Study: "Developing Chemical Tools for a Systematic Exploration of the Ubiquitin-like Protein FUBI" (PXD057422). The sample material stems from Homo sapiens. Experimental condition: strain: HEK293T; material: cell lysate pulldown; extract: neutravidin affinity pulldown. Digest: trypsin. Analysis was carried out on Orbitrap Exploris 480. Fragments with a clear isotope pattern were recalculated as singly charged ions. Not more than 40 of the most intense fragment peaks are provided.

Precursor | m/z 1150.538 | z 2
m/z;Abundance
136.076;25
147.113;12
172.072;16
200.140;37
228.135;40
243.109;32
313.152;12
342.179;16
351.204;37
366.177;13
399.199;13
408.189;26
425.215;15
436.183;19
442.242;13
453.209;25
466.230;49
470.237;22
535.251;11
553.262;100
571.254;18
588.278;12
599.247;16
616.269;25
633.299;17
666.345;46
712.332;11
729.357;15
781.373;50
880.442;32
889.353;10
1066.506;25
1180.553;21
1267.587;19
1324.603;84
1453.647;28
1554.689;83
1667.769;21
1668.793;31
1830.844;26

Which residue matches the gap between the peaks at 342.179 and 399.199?
A difference of 57.020 is observed; it matches glycine (G), residue mass 57.021.

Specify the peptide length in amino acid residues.
22 residues long.

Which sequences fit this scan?
* NLNGAYLTEGSNGEVDISN(+0.98)GFK (99%)

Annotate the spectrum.
147.113 = y_1+, 351.204 = y_3+, 466.230 = y_4+, 553.262 = y_5+, 666.345 = y_6+, 781.373 = y_7+, 880.442 = y_8+, 1066.506 = y_10+, 1180.553 = y_11+, 1267.587 = y_12+, 1324.603 = y_13+, 1453.647 = y_14+, 1554.689 = y_15+, 1667.769 = y_16+, 1830.844 = y_17+, 228.135 = b_2+, 342.179 = b_3+, 399.199 = b_4+, 470.237 = b_5+, 633.299 = b_6+, 535.251 = y_5-H2O+, 453.209 = b_5-NH3+, 616.269 = b_6-NH3+, 729.357 = b_7-NH3+, 200.140 = a_2+, 442.242 = a_5+, 172.072 = int(NG), 243.109 = int(NGA), 136.076 = immonium Y

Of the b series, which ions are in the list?
b2, b3, b4, b5 and b6.

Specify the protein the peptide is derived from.
Ubiquitin carboxyl-terminal hydrolase 16 (USP16, Q9Y5T5), residues 556 to 577.

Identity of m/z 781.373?
The annotation at m/z 781.373 is y_7+, which stands for the last 7 residues (DISNGFK), charge 1+.

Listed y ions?
y1, y3, y4, y5, y6, y7, y8, y10, y11, y12, y13, y14, y15, y16 and y17.